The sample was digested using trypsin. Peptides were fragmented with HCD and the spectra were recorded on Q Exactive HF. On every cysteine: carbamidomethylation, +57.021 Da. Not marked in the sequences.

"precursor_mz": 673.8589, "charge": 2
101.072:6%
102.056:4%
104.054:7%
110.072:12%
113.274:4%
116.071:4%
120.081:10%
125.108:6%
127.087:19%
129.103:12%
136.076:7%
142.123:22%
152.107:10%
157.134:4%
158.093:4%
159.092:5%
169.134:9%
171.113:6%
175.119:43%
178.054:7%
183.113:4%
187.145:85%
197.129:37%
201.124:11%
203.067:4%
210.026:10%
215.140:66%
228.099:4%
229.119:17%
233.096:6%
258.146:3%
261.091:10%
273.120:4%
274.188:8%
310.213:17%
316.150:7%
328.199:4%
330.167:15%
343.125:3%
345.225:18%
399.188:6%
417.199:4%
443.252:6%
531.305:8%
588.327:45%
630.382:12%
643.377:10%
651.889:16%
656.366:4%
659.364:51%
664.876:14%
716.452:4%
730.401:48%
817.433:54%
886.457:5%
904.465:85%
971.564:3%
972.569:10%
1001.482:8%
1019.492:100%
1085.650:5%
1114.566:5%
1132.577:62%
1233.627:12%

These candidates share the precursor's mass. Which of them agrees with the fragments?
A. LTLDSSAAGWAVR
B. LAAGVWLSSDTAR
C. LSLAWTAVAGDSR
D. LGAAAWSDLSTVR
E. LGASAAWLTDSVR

A

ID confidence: 99%
Explained peaks: 158.093 -> y(1)-NH3 | 159.092 -> immonium W | 171.113 -> AV internal | 175.119 -> y(1) | 187.145 -> a(2) | 197.129 -> b(2)-H2O | 201.124 -> LD-CO internal | 203.067 -> DS internal | 215.140 -> b(2) | 229.119 -> LD internal | 274.188 -> y(2) | 310.213 -> b(3)-H2O | 316.150 -> LDS internal | 328.199 -> y(3)-NH3 | 330.167 -> TLD internal | 345.225 -> y(3) | 417.199 -> TLDS internal | 443.252 -> b(4) | 531.305 -> y(4) | 588.327 -> y(5) | 659.364 -> y(6) | 730.401 -> y(7) | 817.433 -> y(8) | 886.457 -> y(9)-H2O | 904.465 -> y(9) | 1001.482 -> y(10)-H2O | 1019.492 -> y(10) | 1114.566 -> y(11)-H2O | 1132.577 -> y(11) | 1233.627 -> y(12)